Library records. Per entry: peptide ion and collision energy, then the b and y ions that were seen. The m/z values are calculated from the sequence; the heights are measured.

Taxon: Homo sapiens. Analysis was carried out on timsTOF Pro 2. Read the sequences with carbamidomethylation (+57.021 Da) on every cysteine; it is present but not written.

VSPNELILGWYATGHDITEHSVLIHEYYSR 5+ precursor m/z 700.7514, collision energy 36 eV
425.214  28 (y(3))
484.235  62 (y(7)^2)
527.246  69 (b(5))
588.278  29 (y(4))
633.828  68 (y(10)^2)
702.357  7 (y(11)^2)
753.414  25 (b(7))
854.379  70 (y(6))
866.498  8 (b(8))
873.944  62 (y(14)^2)
931.458  52 (y(15)^2)
999.987  100 (y(16)^2)
1080.547  40 (y(8))
1114.540  43 (y(19)^2)
1266.648  48 (y(10))

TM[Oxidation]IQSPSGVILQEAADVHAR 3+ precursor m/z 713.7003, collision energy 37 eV
246.156  35 (y(2))
249.090  23 (b(2))
334.677  25 (y(6)^2)
362.174  45 (b(3))
383.215  32 (y(3))
434.717  26 (y(8)^2)
482.283  36 (y(4))
490.233  35 (b(4))
498.746  28 (y(9)^2)
555.289  30 (y(10)^2)
577.265  53 (b(5))
597.310  31 (y(5))
611.831  23 (y(11)^2)
661.365  23 (y(12)^2)
668.347  51 (y(6))
674.318  10 (b(6))
689.875  19 (y(13)^2)
733.392  28 (y(14)^2)
739.385  33 (y(7))
761.350  14 (b(7))
781.918  83 (y(15)^2)
818.371  42 (b(8))
825.434  91 (y(16)^2)
868.427  99 (y(8))
889.463  24 (y(17)^2)
917.440  83 (b(9))
946.005  21 (y(18)^2)
947.472  21 (b(18)^2)
996.486  100 (y(9))
1030.524  30 (b(10))
1109.570  21 (y(10))
1143.608  6 (b(11))
1222.654  12 (y(11))
1271.666  8 (b(12))
1321.722  15 (y(12))
1378.744  14 (y(13))
1400.709  3 (b(13))

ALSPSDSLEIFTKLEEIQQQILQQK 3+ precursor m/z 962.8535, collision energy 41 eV
403.230  92 (y(3))
516.314  55 (y(4))
629.398  56 (y(5))
757.457  68 (y(6))
880.951  93 (b(16)^2)
885.515  100 (y(7))
900.431  59 (b(9))
937.493  71 (b(17)^2)
937.523  72 (y(15)^2)
1001.523  7 (b(18)^2)
1013.574  63 (y(8))
1058.586  77 (y(17)^2)
1126.658  39 (y(9))
1158.644  52 (y(19)^2)
1186.123  60 (b(21)^2)
1255.700  48 (y(10))
1259.674  63 (y(21)^2)
1308.200  79 (y(22)^2)
1351.716  57 (y(23)^2)
1384.743  83 (y(11))